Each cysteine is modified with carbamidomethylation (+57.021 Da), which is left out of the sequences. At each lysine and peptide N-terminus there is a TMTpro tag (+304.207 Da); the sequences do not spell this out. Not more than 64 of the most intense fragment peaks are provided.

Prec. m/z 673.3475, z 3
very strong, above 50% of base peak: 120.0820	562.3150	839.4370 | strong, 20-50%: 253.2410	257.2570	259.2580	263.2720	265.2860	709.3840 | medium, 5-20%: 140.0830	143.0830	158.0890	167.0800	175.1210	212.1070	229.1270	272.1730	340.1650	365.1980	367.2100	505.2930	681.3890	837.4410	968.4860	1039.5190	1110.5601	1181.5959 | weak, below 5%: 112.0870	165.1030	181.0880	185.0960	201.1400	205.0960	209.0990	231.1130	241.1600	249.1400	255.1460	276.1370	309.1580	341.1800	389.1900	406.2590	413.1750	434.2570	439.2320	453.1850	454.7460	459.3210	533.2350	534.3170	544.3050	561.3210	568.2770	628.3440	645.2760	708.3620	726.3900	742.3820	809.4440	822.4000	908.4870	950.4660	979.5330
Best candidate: EAGFQAAAEPNQVEPR
ID confidence: near certain, 99%
Mods: only the fixed ones
Molecular formula: C81[13C]7H137N23[15N]2O29
Theoretical neutral mass: 2017.0190 Da
Precursor error: +0.8 ppm
Backbone bonds with an ion: 13 of 15
Neutral mass: 2017.021 Da
Order not fixed by the main ion series: Q12-E14
Peak identities: 120.0820 -> imm(F), 562.3150 -> b3, 839.4370 -> y7, 709.3840 -> b4, 837.4410 -> b5, 175.1210 -> y1, 1039.5190 -> y9, 681.3890 -> a4, 968.4860 -> y8, 143.0830 -> AA internal, 272.1730 -> y2, 1181.5959 -> y11, 505.2930 -> b2, 340.1650 -> PNQ internal, 1110.5601 -> y10, 205.0960 -> GF internal, 434.2570 -> b1, 742.3820 -> y6, 908.4870 -> b6, 950.4660 -> y8-H2O, 628.3440 -> y5, 255.1460 -> y2-NH3, 112.0870 -> imm(R-NH3), 439.2320 -> PNQV internal, 406.2590 -> a1, 544.3050 -> b3-H2O, 534.3170 -> a3, 568.2770 -> PNQVE internal, 822.4000 -> y7-NH3, 276.1370 -> FQ internal, 979.5330 -> b7

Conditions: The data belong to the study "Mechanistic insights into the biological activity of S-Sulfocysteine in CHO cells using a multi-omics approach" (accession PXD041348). This one is from Cricetulus griseus. Conditions of this sample: run type: fraction series; strain: CHO-K1 GS; material: cells; extract: tryptic peptides, high pH reversed-phase fraction; fraction: fraction 1. Proteins were proteolysed with trypsin. Analysis was carried out on timsTOF Pro.